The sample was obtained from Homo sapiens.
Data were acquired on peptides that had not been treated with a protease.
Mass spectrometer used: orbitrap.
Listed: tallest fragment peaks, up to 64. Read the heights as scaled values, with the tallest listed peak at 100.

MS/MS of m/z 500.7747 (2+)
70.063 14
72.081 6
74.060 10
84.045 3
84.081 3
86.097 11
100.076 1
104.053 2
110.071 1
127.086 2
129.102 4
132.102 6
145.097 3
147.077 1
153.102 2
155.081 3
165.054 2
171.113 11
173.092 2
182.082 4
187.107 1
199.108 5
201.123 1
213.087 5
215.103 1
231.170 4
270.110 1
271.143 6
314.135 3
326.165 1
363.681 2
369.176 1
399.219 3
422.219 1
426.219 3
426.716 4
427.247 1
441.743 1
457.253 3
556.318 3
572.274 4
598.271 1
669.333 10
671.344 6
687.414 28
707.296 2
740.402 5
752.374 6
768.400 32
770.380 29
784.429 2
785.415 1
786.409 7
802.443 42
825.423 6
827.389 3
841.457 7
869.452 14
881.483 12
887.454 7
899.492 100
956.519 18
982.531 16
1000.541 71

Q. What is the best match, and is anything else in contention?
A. TPDGRKDVL
Confidence: near certain, 99%

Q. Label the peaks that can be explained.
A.
70.063  immonium P
72.081  immonium V
74.060  a_1
84.081  immonium K-NH3
86.097  immonium L/I
132.102  y_1
171.113  a_2
187.107  int(DV-CO)
199.108  b_2
213.087  int(PD)
215.103  int(DV)
231.170  y_2
270.110  int(PDG)
314.135  b_3
426.219  b_8-H2O++
426.716  b_8-NH3++
441.743  y_8-NH3++
457.253  int(DGRK)
669.333  int(PDGRKD)
687.414  y_6
752.374  b_7-H2O
770.380  b_7
784.429  y_7-H2O
785.415  y_7-NH3
802.443  y_7
841.457  a_8
869.452  b_8
881.483  y_8-H2O
899.492  y_8
1000.541  parent

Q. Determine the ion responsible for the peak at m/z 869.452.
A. m/z 869.452, ion b_8, the first 8 residues (TPDGRKDV), charge 1+.

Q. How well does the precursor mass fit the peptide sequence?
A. m/z calculated: 500.7747. Resulting error: -0.1 ppm.

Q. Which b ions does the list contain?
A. b2, b3, b7 and b8.